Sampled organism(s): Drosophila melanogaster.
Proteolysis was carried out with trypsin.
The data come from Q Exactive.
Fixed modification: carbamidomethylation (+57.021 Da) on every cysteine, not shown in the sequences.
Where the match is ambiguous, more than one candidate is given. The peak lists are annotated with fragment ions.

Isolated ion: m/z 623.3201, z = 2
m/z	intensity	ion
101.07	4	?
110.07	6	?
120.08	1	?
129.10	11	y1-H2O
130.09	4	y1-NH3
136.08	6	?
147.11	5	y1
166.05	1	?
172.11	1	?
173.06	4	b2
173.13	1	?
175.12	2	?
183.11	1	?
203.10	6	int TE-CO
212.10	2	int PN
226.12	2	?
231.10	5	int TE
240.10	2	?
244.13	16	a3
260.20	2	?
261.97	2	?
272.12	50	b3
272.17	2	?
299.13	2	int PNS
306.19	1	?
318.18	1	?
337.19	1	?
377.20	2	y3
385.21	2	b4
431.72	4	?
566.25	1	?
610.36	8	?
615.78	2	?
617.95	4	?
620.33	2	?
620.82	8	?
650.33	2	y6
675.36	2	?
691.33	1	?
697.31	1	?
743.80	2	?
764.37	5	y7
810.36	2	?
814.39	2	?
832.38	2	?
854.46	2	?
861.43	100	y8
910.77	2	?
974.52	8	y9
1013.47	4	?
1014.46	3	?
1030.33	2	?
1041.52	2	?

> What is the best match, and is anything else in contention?
* DGVIPNSSVTEK (0.99)